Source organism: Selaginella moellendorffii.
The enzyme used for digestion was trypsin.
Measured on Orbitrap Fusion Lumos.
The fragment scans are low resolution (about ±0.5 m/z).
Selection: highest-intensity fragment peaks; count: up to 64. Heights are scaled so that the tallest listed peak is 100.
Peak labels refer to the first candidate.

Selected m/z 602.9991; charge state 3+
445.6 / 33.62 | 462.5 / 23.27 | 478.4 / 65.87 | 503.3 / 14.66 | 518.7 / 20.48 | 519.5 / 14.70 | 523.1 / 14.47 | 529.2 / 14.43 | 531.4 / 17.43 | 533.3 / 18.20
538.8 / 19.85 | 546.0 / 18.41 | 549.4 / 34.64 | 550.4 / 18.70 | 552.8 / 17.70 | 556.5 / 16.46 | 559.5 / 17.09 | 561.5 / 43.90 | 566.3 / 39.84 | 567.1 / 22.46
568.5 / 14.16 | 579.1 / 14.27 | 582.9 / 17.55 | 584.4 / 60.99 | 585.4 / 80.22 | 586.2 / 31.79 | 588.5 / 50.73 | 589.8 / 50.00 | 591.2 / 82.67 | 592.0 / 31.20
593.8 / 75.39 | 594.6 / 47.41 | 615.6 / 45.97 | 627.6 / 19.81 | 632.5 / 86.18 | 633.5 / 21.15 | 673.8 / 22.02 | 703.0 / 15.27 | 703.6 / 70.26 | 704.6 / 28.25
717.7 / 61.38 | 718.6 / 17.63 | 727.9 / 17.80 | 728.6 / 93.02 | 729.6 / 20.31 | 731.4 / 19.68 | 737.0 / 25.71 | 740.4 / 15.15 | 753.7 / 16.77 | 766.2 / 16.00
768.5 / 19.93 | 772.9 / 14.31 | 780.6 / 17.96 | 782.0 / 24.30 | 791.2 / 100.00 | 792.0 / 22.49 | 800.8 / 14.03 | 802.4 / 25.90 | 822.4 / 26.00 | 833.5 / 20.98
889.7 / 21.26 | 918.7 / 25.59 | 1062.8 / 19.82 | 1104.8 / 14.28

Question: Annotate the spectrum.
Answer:
791.2	y15++
632.5	y6+
591.2	y11++
703.6	y7+
717.7	y14++
588.5	b11++
561.5	y5+
445.6	y8++
704.6	y7+ isotope
918.7	b9+
462.5	y4+
673.8	b13++
889.7	y8+
633.5	y6+ isotope
627.6	b6+
1104.8	b10+

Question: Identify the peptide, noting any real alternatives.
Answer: LIFPGVGSFWAAVDSLK (high, 99%)

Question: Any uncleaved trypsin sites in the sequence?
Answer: There are none.